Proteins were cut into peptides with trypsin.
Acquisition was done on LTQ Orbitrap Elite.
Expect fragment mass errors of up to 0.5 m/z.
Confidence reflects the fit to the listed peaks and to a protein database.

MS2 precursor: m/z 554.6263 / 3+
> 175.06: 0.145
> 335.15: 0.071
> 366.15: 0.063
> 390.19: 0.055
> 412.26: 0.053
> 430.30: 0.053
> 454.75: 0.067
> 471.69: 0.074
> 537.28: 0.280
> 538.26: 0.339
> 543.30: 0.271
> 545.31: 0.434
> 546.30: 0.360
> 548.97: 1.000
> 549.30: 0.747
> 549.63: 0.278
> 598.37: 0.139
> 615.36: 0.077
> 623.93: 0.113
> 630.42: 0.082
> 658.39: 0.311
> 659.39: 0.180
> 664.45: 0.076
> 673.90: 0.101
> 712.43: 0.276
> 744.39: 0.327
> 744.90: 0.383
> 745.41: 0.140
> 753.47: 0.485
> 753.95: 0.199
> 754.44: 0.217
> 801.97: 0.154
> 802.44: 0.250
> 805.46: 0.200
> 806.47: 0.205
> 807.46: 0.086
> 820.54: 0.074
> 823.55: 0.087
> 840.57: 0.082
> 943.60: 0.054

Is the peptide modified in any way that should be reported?
Yes. Modification list: carbamidomethylation on C2.

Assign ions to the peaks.
175.06 (y1), 430.30 (y3), 615.36 (y5), 623.93 (y10^2), 753.47 (y12^2), 545.31 (b4), 658.39 (b5), 805.46 (b6), 744.39 (b12^2), 412.26 (y3-H2O), 598.37 (y5-NH3), 712.43 (y6-NH3), 840.57 (y7-NH3), 664.45 (y11-H2O^2), 630.42 (a5), 548.97 (precursor-H2O^3)

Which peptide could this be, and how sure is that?
#1 RC(+57.02)VELFQNANVRR: 0.99